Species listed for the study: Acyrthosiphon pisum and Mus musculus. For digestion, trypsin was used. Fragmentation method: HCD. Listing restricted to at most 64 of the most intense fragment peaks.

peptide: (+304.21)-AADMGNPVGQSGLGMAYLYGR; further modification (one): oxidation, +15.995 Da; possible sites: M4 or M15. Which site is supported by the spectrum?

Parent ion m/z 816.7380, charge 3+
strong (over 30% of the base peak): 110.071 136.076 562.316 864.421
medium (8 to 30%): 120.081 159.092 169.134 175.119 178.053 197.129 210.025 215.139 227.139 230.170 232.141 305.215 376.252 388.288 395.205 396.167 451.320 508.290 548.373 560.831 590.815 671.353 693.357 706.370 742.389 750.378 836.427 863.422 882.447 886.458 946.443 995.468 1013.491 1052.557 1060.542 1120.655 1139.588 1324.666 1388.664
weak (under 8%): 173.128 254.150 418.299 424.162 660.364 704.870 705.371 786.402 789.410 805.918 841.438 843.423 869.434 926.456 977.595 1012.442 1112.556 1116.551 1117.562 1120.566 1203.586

The modification sits at M15, so the peptide is (+304.21)-AADMGNPVGQSGLGM(+15.99)AYLYGR. What is seen for b4 at 693.357, b5 at 750.378 and b6 at 864.421 fits M15 and does not fit M4.

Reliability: 0.99
Assignments:
136.076	Y immonium
175.119	y1
232.141	y2
254.150	internal PVG
305.215	intact tag
376.252	b1
395.205	y3
508.290	y4
562.316	b3
671.353	y5
693.357	b4
742.389	y6
750.378	b5
836.427	a6
864.421	b6
882.447	y8-CH4SO
946.443	y8
1052.557	y10-CH4SO
1060.542	b8
1116.551	y10
1117.562	b9
1139.588	y11-CH4SO
1203.586	y11
1324.666	y13-CH4SO
1388.664	y13